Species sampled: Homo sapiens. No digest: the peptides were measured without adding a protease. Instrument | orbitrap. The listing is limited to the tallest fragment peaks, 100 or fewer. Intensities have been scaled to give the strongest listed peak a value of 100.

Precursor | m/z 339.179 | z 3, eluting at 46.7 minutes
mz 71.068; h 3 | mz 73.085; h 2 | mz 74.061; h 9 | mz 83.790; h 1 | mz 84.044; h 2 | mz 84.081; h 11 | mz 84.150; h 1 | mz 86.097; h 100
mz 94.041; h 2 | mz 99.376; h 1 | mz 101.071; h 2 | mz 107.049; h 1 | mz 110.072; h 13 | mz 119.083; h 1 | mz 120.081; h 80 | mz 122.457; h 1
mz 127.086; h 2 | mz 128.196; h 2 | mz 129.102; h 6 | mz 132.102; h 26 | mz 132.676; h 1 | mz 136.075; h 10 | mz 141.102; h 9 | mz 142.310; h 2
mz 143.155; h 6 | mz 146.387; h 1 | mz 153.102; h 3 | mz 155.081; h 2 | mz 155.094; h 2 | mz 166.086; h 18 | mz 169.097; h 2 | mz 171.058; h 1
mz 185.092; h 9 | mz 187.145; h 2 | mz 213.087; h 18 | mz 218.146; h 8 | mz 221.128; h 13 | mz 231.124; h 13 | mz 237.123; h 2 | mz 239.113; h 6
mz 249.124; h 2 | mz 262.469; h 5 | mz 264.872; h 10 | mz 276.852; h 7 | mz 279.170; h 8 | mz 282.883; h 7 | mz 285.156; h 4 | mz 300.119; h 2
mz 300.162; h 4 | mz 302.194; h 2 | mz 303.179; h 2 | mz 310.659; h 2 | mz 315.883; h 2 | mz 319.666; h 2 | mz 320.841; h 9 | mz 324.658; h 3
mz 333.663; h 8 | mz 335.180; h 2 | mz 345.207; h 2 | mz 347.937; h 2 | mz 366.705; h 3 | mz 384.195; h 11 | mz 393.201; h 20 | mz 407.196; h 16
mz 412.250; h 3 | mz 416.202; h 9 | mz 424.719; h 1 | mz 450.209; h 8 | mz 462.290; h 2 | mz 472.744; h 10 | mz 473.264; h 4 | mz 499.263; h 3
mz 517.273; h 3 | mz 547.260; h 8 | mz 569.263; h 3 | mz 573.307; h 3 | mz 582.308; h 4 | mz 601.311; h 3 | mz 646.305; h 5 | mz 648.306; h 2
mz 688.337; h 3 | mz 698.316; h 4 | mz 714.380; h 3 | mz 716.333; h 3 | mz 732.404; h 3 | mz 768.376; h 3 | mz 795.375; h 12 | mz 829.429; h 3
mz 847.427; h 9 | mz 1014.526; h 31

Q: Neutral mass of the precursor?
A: It comes to 1014.515 Da, via (m/z − 1.00728) × 3.

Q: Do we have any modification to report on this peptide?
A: Nope.

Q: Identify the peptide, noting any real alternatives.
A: APDSKHTFL (confidence 0.99)

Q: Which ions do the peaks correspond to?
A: {"imm. T": 74.061, "imm. K-NH3": 84.081, "imm. L/I": 86.097, "imm. H": 110.072, "imm. F": 120.081, "y1": 132.102, "a2": 141.102, "b2": 169.097, "int. PD-CO": 185.092, "int. PD": 213.087, "int. TF-CO": 221.128, "int. HT": 239.113, "int. TF": 249.124, "y2": 279.170, "int. PDS": 300.119, "y6++": 366.705, "y8++": 472.744, "y4-H2O": 499.263, "y4": 517.273, "y6": 732.404, "y7-H2O": 829.429, "y7": 847.427}

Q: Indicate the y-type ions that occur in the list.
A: y1, y2, y4, y6, y7 and y8.

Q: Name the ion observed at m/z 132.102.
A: m/z 132.102 is identified as y1, representing the last residue (L), charge 1+.

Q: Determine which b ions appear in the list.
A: b2.